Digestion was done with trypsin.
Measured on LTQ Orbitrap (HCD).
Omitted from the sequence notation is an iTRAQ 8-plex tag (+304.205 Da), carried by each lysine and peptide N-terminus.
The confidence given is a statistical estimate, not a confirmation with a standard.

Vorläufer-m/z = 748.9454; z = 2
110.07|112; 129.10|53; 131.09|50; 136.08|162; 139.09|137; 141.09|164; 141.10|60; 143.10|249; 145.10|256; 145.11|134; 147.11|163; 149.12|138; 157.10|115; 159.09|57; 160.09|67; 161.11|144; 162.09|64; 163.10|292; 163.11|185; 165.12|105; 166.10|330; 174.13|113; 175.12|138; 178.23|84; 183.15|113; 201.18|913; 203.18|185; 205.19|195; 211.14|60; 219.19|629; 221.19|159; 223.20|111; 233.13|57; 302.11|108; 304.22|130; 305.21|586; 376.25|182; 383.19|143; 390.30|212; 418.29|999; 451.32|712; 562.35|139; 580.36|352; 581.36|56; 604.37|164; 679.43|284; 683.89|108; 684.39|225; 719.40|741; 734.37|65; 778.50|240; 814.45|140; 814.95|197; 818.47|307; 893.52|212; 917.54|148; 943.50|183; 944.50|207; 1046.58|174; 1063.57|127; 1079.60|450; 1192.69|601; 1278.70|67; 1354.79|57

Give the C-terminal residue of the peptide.
K, lysine.

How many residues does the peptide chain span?
Number of residues: 7.

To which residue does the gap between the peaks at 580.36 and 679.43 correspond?
The separation is 99.07, consistent with valine (V) at residue mass 99.07.

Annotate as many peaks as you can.
* 159.09 = imm(W)
* 305.21 = cleaved tag
* 390.30 = a1
* 418.29 = b1
* 451.32 = y1
* 562.35 = y2-H2O
* 580.36 = y2
* 604.37 = b2
* 679.43 = y3
* 719.40 = b3
* 778.50 = y4
* 818.47 = b4
* 893.52 = y5
* 917.54 = b5
* 1046.58 = b6
* 1079.60 = y6

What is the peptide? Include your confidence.
IWDVVEK (99%)

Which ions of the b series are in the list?
b1, b2, b3, b4, b5 and b6.